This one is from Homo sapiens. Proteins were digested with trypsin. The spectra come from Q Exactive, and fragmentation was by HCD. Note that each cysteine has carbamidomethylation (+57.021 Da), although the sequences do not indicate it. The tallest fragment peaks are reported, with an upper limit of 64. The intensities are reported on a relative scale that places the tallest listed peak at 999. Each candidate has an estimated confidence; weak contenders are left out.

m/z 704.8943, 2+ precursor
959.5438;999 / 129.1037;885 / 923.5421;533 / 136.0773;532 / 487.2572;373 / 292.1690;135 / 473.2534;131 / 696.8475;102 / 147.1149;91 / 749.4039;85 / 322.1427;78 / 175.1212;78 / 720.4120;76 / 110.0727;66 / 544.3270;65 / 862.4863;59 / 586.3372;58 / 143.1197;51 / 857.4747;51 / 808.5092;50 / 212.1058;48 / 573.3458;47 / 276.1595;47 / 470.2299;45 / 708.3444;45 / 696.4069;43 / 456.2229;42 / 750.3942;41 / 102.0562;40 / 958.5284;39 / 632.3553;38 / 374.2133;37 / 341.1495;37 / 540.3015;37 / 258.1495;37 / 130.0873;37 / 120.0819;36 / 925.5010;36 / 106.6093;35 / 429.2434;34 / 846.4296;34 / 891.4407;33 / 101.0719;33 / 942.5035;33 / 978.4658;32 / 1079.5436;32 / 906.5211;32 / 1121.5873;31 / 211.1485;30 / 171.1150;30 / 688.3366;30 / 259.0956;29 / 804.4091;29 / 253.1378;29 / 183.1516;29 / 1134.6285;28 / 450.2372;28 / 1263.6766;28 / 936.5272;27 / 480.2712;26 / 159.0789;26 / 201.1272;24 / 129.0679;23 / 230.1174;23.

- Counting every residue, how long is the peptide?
  Its length is 12 residues.

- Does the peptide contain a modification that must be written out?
  Nope.

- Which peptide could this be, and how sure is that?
  TGYKPLYIPSNR (99%)

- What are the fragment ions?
  136.0773 (immonium Y), 159.0789 (b2), 175.1212 (y1), 322.1427 (b3), 374.2133 (int(PLY)), 450.2372 (b4), 456.2229 (y4-NH3), 473.2534 (y4), 480.2712 (y8++), 544.3270 (y9++), 586.3372 (y5), 749.4039 (y6), 862.4863 (y7), 936.5272 (b8), 942.5035 (y8-NH3), 959.5438 (y8)

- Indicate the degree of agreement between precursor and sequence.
  Theory gives m/z 704.8828; the error is then +16.3 ppm.

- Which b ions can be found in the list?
  b2, b3, b4 and b8.